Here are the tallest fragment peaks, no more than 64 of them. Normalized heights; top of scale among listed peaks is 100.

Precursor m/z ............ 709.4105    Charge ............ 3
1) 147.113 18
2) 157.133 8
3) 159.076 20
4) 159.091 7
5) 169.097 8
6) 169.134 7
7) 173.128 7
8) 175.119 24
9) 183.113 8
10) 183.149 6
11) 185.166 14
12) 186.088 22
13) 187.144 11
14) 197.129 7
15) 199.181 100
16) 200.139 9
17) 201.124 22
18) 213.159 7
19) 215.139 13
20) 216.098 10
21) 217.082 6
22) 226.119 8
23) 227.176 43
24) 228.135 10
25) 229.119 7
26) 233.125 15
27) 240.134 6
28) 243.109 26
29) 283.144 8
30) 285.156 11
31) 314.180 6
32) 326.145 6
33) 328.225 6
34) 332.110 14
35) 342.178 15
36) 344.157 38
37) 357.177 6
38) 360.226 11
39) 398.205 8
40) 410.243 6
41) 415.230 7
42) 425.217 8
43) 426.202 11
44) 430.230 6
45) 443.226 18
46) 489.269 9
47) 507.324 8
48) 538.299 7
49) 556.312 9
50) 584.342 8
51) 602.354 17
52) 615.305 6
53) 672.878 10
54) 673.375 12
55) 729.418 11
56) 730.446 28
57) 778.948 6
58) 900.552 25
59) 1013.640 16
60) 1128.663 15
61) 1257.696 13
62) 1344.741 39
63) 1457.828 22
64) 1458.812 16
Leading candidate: ILTGGQVISEDLGIKLENVK (99%)
PTMs: none; Explained intensity: 77%; Bond coverage: 14 of 19; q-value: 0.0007; Protein match: Chaperonin GroEL (groEL, A0A0K2G9S5); Residues: 293-312; Organism: Nitrospira moscoviensis; Termini: one end was not made by the enzyme
Fragment assignments: 147.113 = y1, 159.076 = int(TG), 173.128 = int(IS-CO), 183.113 = int(IS-H2O), 185.166 = int(VI-CO), 186.088 = int(GQ), 187.144 = int(LT-CO), 197.129 = int(LT-H2O), 199.181 = a2, 200.139 = int(QV-CO), 201.124 = int(IS), 213.159 = int(VI), 215.139 = int(LT), 216.098 = int(TGG), 217.082 = int(SE), 227.176 = b2, 228.135 = int(QV), 229.119 = int(DL), 243.109 = int(GGQ), 285.156 = int(GQV), 328.225 = b3, 332.110 = int(SED), 342.178 = int(GGQV), 344.157 = int(TGGQ), 357.177 = int(LEN), 360.226 = y3, 489.269 = y4, 507.324 = y9^2, 584.342 = y5-H2O, 602.354 = y5, 672.878 = y12^2, 673.375 = y12^2 M+1, 729.418 = y13^2, 730.446 = y6, 778.948 = y14^2, 900.552 = y8, 1013.640 = y9, 1128.663 = y10, 1257.696 = y11, 1344.741 = y12, 1457.828 = y13

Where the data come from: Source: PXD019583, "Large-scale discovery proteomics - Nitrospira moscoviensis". Origin (species): Nitrospira moscoviensis. Sample conditions: strain: M-1; genome: NZ_CP011801.1; material: cells; medium: NOB mineral salts medium with nitrite; setting: membrane bioreactor, steady state; extract: membrane protein fraction (DDM solubilised). For digestion, trypsin was used. Source instrument: Q Exactive.